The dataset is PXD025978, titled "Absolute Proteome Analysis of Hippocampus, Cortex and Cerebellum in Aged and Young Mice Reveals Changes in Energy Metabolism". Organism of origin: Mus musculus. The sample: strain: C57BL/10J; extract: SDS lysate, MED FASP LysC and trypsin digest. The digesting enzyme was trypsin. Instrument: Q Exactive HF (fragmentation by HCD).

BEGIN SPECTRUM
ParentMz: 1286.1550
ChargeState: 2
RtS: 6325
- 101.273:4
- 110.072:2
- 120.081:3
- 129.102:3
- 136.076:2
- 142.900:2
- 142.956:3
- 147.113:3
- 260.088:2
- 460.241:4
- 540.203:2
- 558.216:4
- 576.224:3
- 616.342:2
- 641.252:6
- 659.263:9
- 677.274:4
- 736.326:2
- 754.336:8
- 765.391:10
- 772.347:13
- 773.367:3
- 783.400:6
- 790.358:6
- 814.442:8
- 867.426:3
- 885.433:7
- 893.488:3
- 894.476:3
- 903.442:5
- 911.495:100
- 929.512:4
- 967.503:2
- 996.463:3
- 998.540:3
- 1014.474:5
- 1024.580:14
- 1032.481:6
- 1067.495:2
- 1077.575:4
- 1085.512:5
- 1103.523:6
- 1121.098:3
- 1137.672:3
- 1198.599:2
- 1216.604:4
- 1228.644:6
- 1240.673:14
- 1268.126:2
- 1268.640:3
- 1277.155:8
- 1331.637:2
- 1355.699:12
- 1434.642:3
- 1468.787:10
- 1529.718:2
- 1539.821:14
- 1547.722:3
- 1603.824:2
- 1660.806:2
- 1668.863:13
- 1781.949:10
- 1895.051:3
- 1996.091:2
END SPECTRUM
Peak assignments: 911.495 (y8+), 1539.821 (y14+), 1240.673 (y11+), 1024.580 (y9+), 1668.863 (y15+), 772.347 (b9-H2O+), 1355.699 (y12+), 1781.949 (y16+), 1468.787 (y13+), 659.263 (b8-H2O+), 1277.155 (precursor-H2O++), 814.442 (y7+), 885.433 (b10-H2O+), 1228.644 (y24++), 790.358 (b9+), 1103.523 (b12+), 1032.481 (b11+), 903.442 (b10+), 1085.512 (b12-H2O+), 1014.474 (b11-H2O+), 460.241 (y4+), 558.216 (b7-H2O+), 1216.604 (b13+), 677.274 (b8+), 1077.575 (y20++), 1137.672 (y10+), 1434.642 (b15+), 893.488 (y8-H2O+), 1121.098 (y21++), 147.113 (y1+), 998.540 (y18++), 894.476 (y8-NH3+), 1547.722 (b16+), 129.102 (y1-H2O+), 576.224 (b7+), 616.342 (y5+), 1660.806 (b17+), 1331.637 (b14+), 1198.599 (b13-H2O+), 260.088 (b3+), 1529.718 (b16-H2O+), 1996.091 (y18+)
Sequence: DGSASGTTLLEALDCILPPTRPTDK
Posterior probability: 0.99
Modifications: none
Molecular formula: C109H183N29O40S
Monoisotopic mass: 2570.2898 Da
Matched intensity: 82%
Bond coverage: 19 of 24
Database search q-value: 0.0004
Observed mass: 2570.295 Da
Stretches of unproven order: G2-S3, G6-T7, P19-T20, P22-D24